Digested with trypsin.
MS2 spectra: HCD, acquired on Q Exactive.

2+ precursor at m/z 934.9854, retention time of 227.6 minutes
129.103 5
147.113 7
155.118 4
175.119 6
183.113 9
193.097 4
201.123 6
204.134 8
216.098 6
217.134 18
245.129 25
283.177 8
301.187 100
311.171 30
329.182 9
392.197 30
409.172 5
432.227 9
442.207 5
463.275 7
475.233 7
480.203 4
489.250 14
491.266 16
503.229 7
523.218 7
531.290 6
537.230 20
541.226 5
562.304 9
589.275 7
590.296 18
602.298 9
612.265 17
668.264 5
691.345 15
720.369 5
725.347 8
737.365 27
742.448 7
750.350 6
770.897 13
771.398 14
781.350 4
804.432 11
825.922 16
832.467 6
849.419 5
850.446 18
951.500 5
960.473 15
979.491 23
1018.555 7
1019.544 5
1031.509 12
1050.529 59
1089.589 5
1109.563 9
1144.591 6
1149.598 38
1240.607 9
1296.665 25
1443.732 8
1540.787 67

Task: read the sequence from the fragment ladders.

At charge 2+, a precursor m/z of 934.9854 gives a neutral mass of 1867.956 Da.

y ions, from the C-terminus, starting at water plus a proton (19.018):
y1 147.113: +128.095 = K
y2 204.134: +57.021 = G
y3 301.187: +97.053 = P
y4 432.227: +131.040 = M
y5 489.250: +57.023 = G
y6 590.296: +101.046 = T
y7 737.365: +147.069 = F
y8 850.446: +113.081 = L/I
y9 979.491: +129.045 = E
y10 1050.529: +71.038 = A
y11 1149.598: +99.069 = V
y12 1296.665: +147.067 = F
y13 1443.732: +147.067 = F
y14 1540.787: +97.055 = P
Whole peptide (MH+) minus the last y ion: 328.18 = a gap of unknown composition

b ladder (N-terminus first), start = proton (1.007):
b2 201.123: +200.116 = perhaps L/I + S, or T + V (order unknown)
b3 329.182: +128.059 = Q
b(n) 720.369: +391.187 = a gap of unknown composition

From these steps alone: [200.116 Da]QPFFVAELFTGMPGK. L is written for L/I.

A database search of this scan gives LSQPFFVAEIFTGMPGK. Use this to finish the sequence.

LS accounts for the 200.116 gap (calc. 200.116).
Calculated mass 1867.954 Da; observed 1867.956 Da.

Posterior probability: 0.99
Assignments: 129.103: y1-H2O | 147.113: y1 | 183.113: b2-H2O | 201.123: b2 | 204.134: y2 | 216.098: int. SQ | 217.134: int. PF-CO | 245.129: int. PF | 283.177: y3-H2O | 301.187: y3 | 311.171: b3-H2O | 329.182: b3 | 392.197: int. PFF | 432.227: y4 | 489.250: y5 | 491.266: int. PFFV | 562.304: int. PFFVA | 590.296: y6 | 691.345: int. PFFVAE | 720.369: b6 | 737.365: y7 | 770.897: y14++ | 771.398: y14++ isotope | 825.922: y15-H2O++ | 850.446: y8 | 979.491: y9 | 1050.529: y10 | 1149.598: y11 | 1296.665: y12 | 1443.732: y13 | 1540.787: y14